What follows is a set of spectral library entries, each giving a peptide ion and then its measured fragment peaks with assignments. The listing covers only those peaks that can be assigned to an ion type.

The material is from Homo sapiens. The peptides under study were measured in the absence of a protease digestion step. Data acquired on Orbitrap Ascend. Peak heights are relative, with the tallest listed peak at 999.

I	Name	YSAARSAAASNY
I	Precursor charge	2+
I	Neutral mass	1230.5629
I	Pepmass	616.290
|idx|m/e|Abund|label|
|---|---|---|---|
|1|136.076|601|imm. Y|
|2|182.082|125|y1|
|3|202.082|109|int(SN)|
|4|223.108|132|a2|
|5|233.093|42|b2-H2O|
|6|251.103|71|b2|
|7|273.119|28|int(ASN)|
|8|279.098|90|y2-NH3|
|9|296.124|144|y2|
|10|304.130|44|b3-H2O|
|11|365.146|25|y3-H2O|
|12|366.130|77|y3-NH3|
|13|383.157|64|y3|
|14|389.696|24|b8²⁺|
|15|459.723|24|b10-H2O²⁺|
|16|516.746|45|b11-H2O²⁺|
|17|549.279|40|b5|
|18|607.285|34|precursor-H2O²⁺|
|19|707.347|123|b7|
|20|750.392|45|a8|
|21|778.384|380|b8|
|22|821.428|109|a9|
|23|839.404|28|y8|
|24|849.422|690|b9|
|25|908.461|74|a10|
|26|910.436|100|y9|
|27|918.442|200|b10-H2O|
|28|936.454|553|b10|
|29|964.455|85|y10-NH3|
|30|981.473|154|y10|
|31|1022.506|63|a11|
|32|1033.470|209|b11-NH3|
|33|1050.499|426|b11|
|34|1051.485|999|y11-NH3|
|35|1068.506|120|y11|
Estimated probability: 99%

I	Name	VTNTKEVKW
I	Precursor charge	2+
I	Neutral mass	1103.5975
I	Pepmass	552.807
|idx|m/e|Abund|label|
|---|---|---|---|
|1|159.092|62|imm. W|
|2|173.129|59|a2|
|3|201.124|39|b2|
|4|205.097|74|y1|
|5|333.192|45|y2|
|6|432.260|22|y3|
|7|450.761|25|b8²⁺|
|8|544.305|34|b5|
|9|561.301|19|y4|
|10|655.342|27|b6-H2O|
|11|673.353|133|b6|
|12|689.399|31|y5|
|13|772.423|137|b7|
|14|790.445|48|y6|
|15|887.458|19|y7-NH3|
|16|900.515|70|b8|
|17|904.489|242|y7|
|18|987.529|50|y8-H2O|
|19|1005.541|303|y8|
|20|1104.603|999|precursor|
Estimated probability: 99%

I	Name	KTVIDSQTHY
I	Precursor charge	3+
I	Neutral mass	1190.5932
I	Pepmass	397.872
|idx|m/e|Abund|label|
|---|---|---|---|
|1|110.071|599|imm. H|
|2|136.076|626|imm. Y|
|3|173.129|297|int(TV-CO)|
|4|182.081|162|y1|
|5|201.124|96|int(TV)|
|6|212.140|108|b2-H2O|
|7|229.119|108|int(ID)|
|8|230.150|203|b2|
|9|239.114|765|int(TH)|
|10|266.115|98|y4-NH3²⁺|
|11|301.130|139|y2-H2O|
|12|311.208|163|b3-H2O|
|13|312.192|95|b3-NH3|
|14|319.140|831|y2|
|15|329.219|999|b3|
|16|402.178|91|y3-H2O|
|17|414.308|179|a4|
|18|420.188|667|y3|
|19|442.302|500|b4|
|20|530.236|151|y4-H2O|
|21|531.220|703|y4-NH3|
|22|557.329|534|b5|
|23|617.269|136|y5-H2O|
|24|618.257|93|y5-NH3|
|25|635.280|410|y5|
|26|732.299|194|y6-H2O|
|27|750.307|237|y6|
Estimated probability: 99%

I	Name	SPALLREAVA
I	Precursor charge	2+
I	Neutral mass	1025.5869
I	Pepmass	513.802
|idx|m/e|Abund|label|
|---|---|---|---|
|1|157.098|341|a2|
|2|185.092|192|b2|
|3|189.124|156|y2|
|4|256.129|378|b3|
|5|421.764|402|y8²⁺|
|6|469.278|163|b9²⁺|
|7|545.305|113|y5|
|8|658.389|726|y6|
|9|767.444|149|b7|
|10|771.473|703|y7|
|11|810.482|566|a8|
|12|838.481|961|b8|
|13|842.512|999|y8|
|14|937.546|94|b9|
Estimated probability: 99%

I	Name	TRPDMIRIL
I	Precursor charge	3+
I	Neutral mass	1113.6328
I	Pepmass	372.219
|idx|m/e|Abund|label|
|---|---|---|---|
|1|132.102|43|y1|
|2|241.130|256|b2-NH3|
|3|258.157|135|b2|
|4|384.260|68|y3-NH3|
|5|401.287|628|y3|
|6|470.236|999|b4|
|7|514.372|725|y4|
|8|573.283|32|a5|
|9|601.278|262|b5|
|10|645.413|165|y5|
|11|760.442|191|y6|
|12|852.452|115|b7-H2O|
|13|857.490|46|y7|
|14|870.461|300|b7|
|15|1013.591|72|y8|
Estimated probability: 99%